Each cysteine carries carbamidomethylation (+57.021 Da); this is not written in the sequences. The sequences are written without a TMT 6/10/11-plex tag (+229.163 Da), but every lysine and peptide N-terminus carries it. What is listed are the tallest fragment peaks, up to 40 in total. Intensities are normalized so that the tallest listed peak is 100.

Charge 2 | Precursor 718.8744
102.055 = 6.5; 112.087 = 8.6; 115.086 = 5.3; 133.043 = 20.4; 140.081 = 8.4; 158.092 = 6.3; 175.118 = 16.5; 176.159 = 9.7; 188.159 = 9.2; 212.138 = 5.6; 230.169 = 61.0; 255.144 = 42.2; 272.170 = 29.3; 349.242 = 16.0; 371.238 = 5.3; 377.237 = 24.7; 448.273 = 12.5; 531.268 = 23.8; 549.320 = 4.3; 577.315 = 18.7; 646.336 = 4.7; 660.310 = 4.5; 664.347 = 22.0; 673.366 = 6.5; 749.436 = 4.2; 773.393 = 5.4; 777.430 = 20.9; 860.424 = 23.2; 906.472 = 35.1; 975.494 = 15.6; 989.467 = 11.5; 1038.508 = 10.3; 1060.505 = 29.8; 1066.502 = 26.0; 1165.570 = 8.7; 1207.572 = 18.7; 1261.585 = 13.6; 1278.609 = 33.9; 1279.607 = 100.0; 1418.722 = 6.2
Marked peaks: y1 at 175.12; y2 at 272.17; y3 at 371.24; y4 at 531.27; y5 at 660.31; y6 at 773.39; y7 at 860.42; y8 at 989.47; y9 at 1060.51; b1 at 377.24; b2 at 448.27; b3 at 577.32; b4 at 664.35; b5 at 777.43; b6 at 906.47; b7 at 1066.50; b8 at 1165.57; y1-17 at 158.09; y2-17 at 255.14; b4-18 at 646.34; a1 at 349.24; a3 at 549.32; a5 at 749.44; a7 at 1038.51; imm E at 102.06; imm R-17 at 112.09; imm C(cam) at 133.04; intact tag at 230.17
Sequence: FAESLECVPR (high)
Elemental formula: C60[13C]4H102N15[15N]O19S; Calculated mass: 1435.7332 Da; Bonds covered: 9 of 9; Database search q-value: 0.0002; Protein: T-complex protein 1 subunit theta (NEMVEDRAFT_v1g244189, A7SBU6); Observed mass: 1435.734 Da; Residues whose order the peaks leave open: none

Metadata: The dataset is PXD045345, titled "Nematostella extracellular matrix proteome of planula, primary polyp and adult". The sample is from Nematostella vectensis. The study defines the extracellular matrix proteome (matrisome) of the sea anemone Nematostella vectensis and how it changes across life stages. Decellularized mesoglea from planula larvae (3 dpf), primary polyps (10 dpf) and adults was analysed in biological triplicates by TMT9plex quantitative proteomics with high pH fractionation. Sample conditions: material: decellularized mesoglea (extracellular matrix). enzyme=trypsin. Spectrometer: Q Exactive.